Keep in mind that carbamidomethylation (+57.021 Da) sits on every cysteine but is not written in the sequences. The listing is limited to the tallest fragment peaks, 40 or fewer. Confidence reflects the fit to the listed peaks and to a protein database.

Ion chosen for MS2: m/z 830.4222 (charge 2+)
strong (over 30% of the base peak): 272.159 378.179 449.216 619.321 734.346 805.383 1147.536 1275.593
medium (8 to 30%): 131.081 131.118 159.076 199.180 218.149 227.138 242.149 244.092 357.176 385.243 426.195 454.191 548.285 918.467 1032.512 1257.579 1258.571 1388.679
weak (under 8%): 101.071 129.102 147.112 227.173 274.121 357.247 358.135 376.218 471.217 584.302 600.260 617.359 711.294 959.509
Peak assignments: 272.159 (b3), 805.383 (y8), 449.216 (y4), 1147.536 (y11), 619.321 (y6), 734.346 (y7), 378.179 (y3), 1275.593 (y12), 159.076 (b2), 1258.571 (y12-NH3), 1032.512 (y10), 918.467 (y9), 548.285 (y5), 357.176 (int LQD), 385.243 (b4), 242.149 (int LQ), 1388.679 (y13), 218.149 (y2), 199.180 (int LL-CO), 1257.579 (y12-H2O), 131.081 (a2), 244.092 (int QD), 147.112 (y1), 471.217 (int LQDN), 357.247 (a4), 129.102 (y1-H2O), 101.071 (imm. Q), 358.135 (int QDN), 227.173 (int LL)
Leading candidate: SALLQDNIADAVACAK (confidence 99%)
PTMs: only the fixed ones
Calculated monoisotopic mass: 1658.8298 Da
Precursor mass error: +0.0 ppm
Intensity explained: 88%
Bond coverage: 14 of 15
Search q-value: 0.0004
Source protein: Lysozyme C (LYZ, P61626)
Protein positions: 100-115
Precursor neutral mass: 1658.830 Da
Peptide ends: one end was not made by the enzyme
Residues the ladder does not order: S1-A2

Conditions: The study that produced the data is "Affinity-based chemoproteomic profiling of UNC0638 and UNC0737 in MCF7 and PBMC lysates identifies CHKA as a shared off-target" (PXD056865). Derived from Homo sapiens. The sample: strain: peripheral blood mononuclear cells; material: whole cell lysate; extract: affinity pull-down on immobilised UNC0965 (biotinylated UNC0638). The peptides result from digestion with trypsin. Instrument: Q Exactive. Where isotope peaks gave a fragment's charge, it was converted to its singly charged m/z.